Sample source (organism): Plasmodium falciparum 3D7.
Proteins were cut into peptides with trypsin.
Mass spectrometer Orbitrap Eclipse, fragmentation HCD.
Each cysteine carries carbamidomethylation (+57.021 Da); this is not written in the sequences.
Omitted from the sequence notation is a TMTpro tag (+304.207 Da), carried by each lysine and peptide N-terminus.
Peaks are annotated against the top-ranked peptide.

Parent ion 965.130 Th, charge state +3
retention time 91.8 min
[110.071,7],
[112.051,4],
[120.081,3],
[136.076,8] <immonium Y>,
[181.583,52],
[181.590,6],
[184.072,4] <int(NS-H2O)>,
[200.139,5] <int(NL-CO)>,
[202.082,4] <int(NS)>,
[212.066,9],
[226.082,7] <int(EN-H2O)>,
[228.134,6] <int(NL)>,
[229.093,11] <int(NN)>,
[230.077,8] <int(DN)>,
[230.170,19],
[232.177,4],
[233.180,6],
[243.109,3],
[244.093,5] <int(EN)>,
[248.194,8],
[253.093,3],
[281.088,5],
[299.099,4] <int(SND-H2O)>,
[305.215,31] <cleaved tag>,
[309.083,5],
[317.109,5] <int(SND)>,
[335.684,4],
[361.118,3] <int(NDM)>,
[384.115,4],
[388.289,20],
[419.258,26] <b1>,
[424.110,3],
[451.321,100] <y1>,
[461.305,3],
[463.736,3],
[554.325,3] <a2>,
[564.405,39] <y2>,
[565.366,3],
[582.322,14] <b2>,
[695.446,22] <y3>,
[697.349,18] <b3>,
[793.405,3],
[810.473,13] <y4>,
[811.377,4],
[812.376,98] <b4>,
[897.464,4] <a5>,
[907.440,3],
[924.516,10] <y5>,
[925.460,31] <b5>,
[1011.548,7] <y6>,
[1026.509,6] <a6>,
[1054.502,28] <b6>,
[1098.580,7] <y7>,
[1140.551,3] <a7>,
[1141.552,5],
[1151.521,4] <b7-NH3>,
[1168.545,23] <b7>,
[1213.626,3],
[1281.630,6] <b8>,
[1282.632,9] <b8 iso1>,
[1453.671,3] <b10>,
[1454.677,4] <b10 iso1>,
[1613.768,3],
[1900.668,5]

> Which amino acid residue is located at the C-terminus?
Lysine [K].

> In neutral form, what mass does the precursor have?
With 1.00728 as the proton mass, (m/z − 1.00728) × 3 = 2892.368 Da.

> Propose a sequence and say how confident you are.
NYDDIENLGDNNNSSNDMLK (0.99)